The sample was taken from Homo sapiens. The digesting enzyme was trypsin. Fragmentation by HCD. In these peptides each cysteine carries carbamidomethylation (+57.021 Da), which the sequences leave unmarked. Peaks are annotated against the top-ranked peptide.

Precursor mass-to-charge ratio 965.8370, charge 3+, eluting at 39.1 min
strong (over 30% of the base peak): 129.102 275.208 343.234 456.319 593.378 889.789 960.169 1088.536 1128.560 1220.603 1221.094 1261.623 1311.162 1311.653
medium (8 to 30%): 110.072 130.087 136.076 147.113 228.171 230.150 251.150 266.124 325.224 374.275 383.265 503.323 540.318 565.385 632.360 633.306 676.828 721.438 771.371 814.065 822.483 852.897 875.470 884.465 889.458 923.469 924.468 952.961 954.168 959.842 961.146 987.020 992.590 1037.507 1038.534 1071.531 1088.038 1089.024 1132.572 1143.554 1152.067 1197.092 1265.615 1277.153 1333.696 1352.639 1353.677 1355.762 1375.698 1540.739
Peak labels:
- 147.113: y1
- 275.208: y2
- 374.275: y3
- 503.323: y4
- 632.360: y5
- 924.468: y7
- 1071.531: y8
- 1128.560: y9
- 1265.615: y10
- 633.306: y10^2
- 1352.639: y11
- 676.828: y11^2
- 1540.739: y13
- 1037.507: y18^2
- 1088.038: y19^2
- 1152.067: y20^2
- 1220.603: y21^2
- 1277.153: y22^2
- 1333.696: y23^2
- 889.458: y23^3
- 230.150: b2
- 343.234: b3
- 456.319: b4
- 593.378: b5
- 721.438: b6
- 822.483: b7
- 992.590: b9
- 540.318: b10^2
- 1355.762: b12
- 884.465: b16^2
- 1132.572: b20^2
- 1197.092: b21^2
- 1261.623: b22^2
- 1311.162: b23^2
- 129.102: y1-18
- 130.087: y1-17
- 1143.554: y20-17^2
- 325.224: b3-18
- 875.470: b16-18^2
- 565.385: a5
- 959.842: precursor-18^3
- 960.169: precursor-17^3
- 228.171: VK internal
- 251.150: LH internal
- 266.124: HQ internal
- 110.072: Imm-H
- 136.076: Imm-Y
- 889.789: y23^3 13C
- 1088.536: y19^2 13C
- 1221.094: y21^2 13C
- 1311.653: b23^2 13C
Peptide call: TKLLHQTGLSLYSTSHGFYEEEVKK
Confidence: almost certain, 99%
PTMs: none; Elemental formula: C131H203N33O41; Calculated monoisotopic mass: 2894.4814 Da; Precursor error: +2.7 ppm; Cleavages seen: 19 of 24; From protein: Ethylmalonyl-CoA decarboxylase (ECHDC1, Q9NTX5); Protein positions: 21-45; Species: Homo sapiens; Measured neutral mass: 2894.489 Da